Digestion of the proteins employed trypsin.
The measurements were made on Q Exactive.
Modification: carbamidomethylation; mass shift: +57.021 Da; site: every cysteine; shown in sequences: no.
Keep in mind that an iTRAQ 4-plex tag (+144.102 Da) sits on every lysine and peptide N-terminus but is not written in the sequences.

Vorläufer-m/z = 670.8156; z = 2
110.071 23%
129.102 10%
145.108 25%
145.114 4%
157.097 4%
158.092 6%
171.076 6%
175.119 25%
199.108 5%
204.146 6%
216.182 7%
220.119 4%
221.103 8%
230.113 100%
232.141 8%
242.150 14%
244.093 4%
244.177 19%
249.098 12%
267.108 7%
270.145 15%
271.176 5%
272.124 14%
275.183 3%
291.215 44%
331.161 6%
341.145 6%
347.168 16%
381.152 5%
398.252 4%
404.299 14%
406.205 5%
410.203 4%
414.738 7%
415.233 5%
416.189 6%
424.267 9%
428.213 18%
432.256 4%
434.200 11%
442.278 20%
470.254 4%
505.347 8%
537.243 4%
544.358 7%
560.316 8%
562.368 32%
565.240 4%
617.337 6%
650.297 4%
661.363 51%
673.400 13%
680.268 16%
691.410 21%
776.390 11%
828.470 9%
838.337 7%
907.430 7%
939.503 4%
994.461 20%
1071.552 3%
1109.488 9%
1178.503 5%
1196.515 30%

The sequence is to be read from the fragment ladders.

The precursor at m/z 670.8156 with charge 2+ has a neutral mass of 1339.617 Da.

In the y series, reading runs from the C-terminus and begins at water plus a proton (19.018):
y1 175.119: +156.101 = R
y ion 432.256: +257.137 = a gap (could be R + T, in either order)
y ion 560.316: +128.060 = a gap (could be Q, or A + G, in either order)
y ion 661.363: +101.047 = T
y ion 776.390: +115.027 = D
y ion 907.430: +131.040 = M
y ion 994.461: +87.031 = S
y ion 1109.488: +115.027 = D
Mass difference, last y ion to MH+: 231.14 = S with the terminal +144.10

The b ladder begins at 1.007 (a proton) and is read from the N-terminus:
b1 232.141: +231.134 = S with the terminal +144.10
b2 347.168: +115.027 = D
b3 434.200: +87.032 = S
b4 565.240: +131.040 = M
b5 680.268: +115.028 = D
b7 838.337: +158.069 = a gap (could be A + S, or G + T, in either order)

Between the cleavages of b 838.337 and y 560.316, by the precursor mass: 57.02 = G
Between the cleavages of b 838.337 and y 432.256, by the precursor mass: 71.04 = A

Reading, N- to C-terminus: SDSMDTGA<257.137>R (unresolved stretches are given as masses).

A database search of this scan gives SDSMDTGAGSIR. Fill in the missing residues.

GSI accounts for the 257.137 gap (calc. 257.138).
Calculated mass 1339.616 Da; observed 1339.617 Da.

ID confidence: almost certain, 99%
Annotated peaks: y1 175.119; y4 432.256; y6 560.316; y7 661.363; y8 776.390; y9 907.430; y10 994.461; y11 1109.488; b1 232.141; b2 347.168; b3 434.200; b4 565.240; b5 680.268; b7 838.337; y1-NH3 158.092; y2-NH3 271.176; y4-NH3 415.233; b3-H2O 416.189; a1 204.146; a3 406.205; a4 537.243; int(TGA) 230.113; whole tag 145.108